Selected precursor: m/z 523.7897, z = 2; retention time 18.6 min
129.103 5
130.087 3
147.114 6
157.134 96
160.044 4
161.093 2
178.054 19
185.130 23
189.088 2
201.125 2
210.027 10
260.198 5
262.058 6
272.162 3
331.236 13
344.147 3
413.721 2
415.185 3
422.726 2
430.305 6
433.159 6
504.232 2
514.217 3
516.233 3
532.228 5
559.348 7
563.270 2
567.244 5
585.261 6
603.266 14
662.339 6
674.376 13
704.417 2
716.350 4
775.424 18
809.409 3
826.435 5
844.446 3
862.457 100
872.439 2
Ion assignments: 129.103 y1-H2O; 130.087 y1-NH3; 147.114 y1; 157.134 a2; 161.093 internal-ST-CO; 185.130 b2; 189.088 internal-ST; 201.125 internal-IS; 260.198 y2; 272.162 b3; 331.236 y3; 344.147 internal-DEV; 415.185 internal-DEVA; 422.726 y8-H2O++; 430.305 y4; 433.159 internal-STDE; 559.348 y5; 674.376 y6; 716.350 b7; 775.424 y7; 844.446 y8-H2O; 862.457 y8
Rank 1: AISTDEVAIK
Estimated probability: 99%
Alternatives: none found
Modified residues: none
Molecular formula: C45H79N11O17
Monoisotopic mass: 1045.5655 Da
Precursor mass error: -0.7 ppm
Protein: DNA-directed RNA polymerase subunit beta' (rpoC, Q1Q127)
Residues: 1346-1355
Observed mass: 1045.565 Da
Order not shown by the fragments: A1-I2

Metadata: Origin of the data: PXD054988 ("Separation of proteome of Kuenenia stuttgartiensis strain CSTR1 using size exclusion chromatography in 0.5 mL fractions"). Origin (species): Candidatus Kuenenia stuttgartensis. Experimental condition: run type: fraction series; strain: CSTR1; material: cell extract; extract: size exclusion fraction F4 (0.5 mL); fraction: F4. The digest was prepared with trypsin. Acquisition details: instrument Orbitrap Fusion, fragmentation HCD.